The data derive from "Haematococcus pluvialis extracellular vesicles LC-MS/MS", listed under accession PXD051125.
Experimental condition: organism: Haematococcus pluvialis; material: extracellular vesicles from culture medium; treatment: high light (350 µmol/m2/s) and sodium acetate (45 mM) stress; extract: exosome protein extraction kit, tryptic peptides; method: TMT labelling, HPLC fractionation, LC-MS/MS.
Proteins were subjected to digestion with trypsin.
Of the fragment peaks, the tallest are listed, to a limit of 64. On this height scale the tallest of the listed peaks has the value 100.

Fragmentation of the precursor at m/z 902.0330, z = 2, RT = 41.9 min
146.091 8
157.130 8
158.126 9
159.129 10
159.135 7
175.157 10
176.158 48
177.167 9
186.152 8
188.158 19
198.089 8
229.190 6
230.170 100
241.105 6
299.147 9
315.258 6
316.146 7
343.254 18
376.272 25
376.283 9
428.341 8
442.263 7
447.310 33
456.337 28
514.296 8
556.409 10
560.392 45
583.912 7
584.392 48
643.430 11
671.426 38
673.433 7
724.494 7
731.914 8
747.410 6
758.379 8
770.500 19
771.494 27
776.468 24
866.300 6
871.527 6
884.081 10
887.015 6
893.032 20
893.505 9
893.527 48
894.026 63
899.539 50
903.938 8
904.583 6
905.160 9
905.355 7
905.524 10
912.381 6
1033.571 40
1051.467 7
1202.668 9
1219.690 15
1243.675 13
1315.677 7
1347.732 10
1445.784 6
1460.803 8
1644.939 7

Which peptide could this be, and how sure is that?
[+229.1629]-ILQSVEQSELAK[+229.1629]
Estimated confidence: 99%

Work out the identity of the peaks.
whole tag 230.170; a1 315.258; b1 343.254; y1 376.272; a2 428.341; y2 447.310; b2 456.337; a3 556.409; y3 560.392; b3 584.392; a4 643.430; b4 671.426; b5 770.500; y5 776.468; precursor-18^2+ 893.032; precursor-17^2+ 893.527; precursor-17^2+ 13C 894.026; b6 899.539; y7 1033.571; y9-17 1202.668; y9 1219.690; b9 1243.675; y10 1347.732; y11 1460.803

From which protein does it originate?
14-3-3 protein (Q52R84, Haematococcus lacustris), residues 65 to 76 (shared; other genes: 1).